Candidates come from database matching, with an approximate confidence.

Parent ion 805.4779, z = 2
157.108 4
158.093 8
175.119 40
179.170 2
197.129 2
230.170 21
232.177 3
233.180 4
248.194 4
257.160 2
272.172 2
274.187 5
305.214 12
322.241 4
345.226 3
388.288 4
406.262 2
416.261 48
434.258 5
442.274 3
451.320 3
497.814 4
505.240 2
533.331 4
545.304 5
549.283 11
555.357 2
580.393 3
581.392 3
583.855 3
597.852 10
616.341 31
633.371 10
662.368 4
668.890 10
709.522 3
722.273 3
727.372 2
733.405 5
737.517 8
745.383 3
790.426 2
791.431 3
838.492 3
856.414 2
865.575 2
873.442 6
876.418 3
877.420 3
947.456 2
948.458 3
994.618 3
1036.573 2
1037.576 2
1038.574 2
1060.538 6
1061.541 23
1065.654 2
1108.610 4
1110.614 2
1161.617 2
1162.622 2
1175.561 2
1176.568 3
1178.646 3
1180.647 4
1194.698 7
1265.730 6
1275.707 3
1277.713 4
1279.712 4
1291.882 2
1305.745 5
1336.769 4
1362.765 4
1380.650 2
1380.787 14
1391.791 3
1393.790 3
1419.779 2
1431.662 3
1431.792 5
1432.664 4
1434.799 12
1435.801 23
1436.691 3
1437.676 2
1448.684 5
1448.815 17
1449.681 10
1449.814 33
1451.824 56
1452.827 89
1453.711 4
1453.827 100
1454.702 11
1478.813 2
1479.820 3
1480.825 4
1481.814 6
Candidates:
#1 [TMTpro]-K[TMTpro]QEAEAAVR (confidence 99%)
Chemical formula: C57[13C]14H122N16[15N]4O21; Matched intensity: 28%; Bonds covered: 8 of 8; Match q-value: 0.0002; Source protein: DnaJ homolog subfamily C member 11 (Dnajc11, A6IUF7); Location: 435-443
Peak assignments: y1-H2O = 157.108, y1-NH3 = 158.093, y1 = 175.119, y2-NH3 = 257.160, y2 = 274.187, cleaved tag = 305.214, y3 = 345.226, y4 = 416.261, b4(2+) = 533.331, y5 = 545.304, b5(2+) = 597.852, y6 = 616.341, b6(2+) = 633.371, b7(2+) = 668.890, a1 = 709.522, y7-H2O = 727.372, b1 = 737.517, y7 = 745.383, y8-NH3 = 856.414, b2 = 865.575, y8 = 873.442, b3 = 994.618, b4 = 1065.654, b5 = 1194.698, b6 = 1265.730, b7 = 1336.769
Probably mixed in: [TMTpro]-EDLAGPSAGSSSAR, charge 2, m/z 804.91; its peaks: b2 = 549.283, b3 = 662.368, b4 = 733.405, b5 = 790.426, y10 = 876.418, y11 = 947.456, y12 = 1060.538, y13 = 1175.561

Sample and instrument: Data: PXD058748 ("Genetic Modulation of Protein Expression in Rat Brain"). Sample source (organism): Rattus norvegicus. Sample conditions: material: whole brain. Protease: trypsin. The spectra come from Orbitrap Fusion, and fragmentation was by HCD.